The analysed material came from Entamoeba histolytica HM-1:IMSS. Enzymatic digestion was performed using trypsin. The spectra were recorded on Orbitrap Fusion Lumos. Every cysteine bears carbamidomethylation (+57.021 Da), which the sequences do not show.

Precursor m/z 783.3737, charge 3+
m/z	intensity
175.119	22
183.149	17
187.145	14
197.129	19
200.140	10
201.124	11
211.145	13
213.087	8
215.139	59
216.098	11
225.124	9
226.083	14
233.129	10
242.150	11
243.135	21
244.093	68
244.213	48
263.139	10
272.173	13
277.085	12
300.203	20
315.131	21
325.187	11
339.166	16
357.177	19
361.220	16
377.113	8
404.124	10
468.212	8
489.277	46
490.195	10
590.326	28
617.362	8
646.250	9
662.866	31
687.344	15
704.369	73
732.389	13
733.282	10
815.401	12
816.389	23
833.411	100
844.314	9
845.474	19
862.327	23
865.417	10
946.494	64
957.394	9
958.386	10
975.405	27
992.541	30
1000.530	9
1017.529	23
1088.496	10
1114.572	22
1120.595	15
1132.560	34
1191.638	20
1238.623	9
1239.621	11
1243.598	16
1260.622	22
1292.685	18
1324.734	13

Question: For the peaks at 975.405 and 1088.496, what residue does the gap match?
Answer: The spacing comes out at 113.091. That corresponds to leucine or isoleucine (L/I), residue mass 113.084.

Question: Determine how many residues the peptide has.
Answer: Peptide length = 21 residues.

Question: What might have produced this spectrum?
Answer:
1. EINECSELIQDALENTGASVR 99%

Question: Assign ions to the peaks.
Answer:
175.119,y1
215.139,a2
216.098,NT internal
225.124,b2-H2O
226.083,NE-H2O internal
242.150,IQ internal
243.135,b2
244.093,NE internal
315.131,QDA internal
339.166,b3-H2O
357.177,b3
361.220,y3
377.113,ECS internal
404.124,NEC internal
468.212,b4-H2O
489.277,y5
490.195,CSEL internal
590.326,y6
646.250,b5
704.369,y7
733.282,b6
815.401,y8-H2O
816.389,y8-NH3
833.411,y8
844.314,b7-H2O
862.327,b7
946.494,y9
957.394,b8-H2O
958.386,b8-NH3
975.405,b8
1017.529,y10
1088.496,b9
1132.560,y11
1243.598,y12-NH3
1260.622,y12

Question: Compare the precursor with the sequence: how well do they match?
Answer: +1.3 ppm, based on a calculated m/z of 783.3727.

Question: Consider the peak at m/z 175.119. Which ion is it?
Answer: The m/z 175.119 peak is y1, meaning the last residue (R), charge 1+.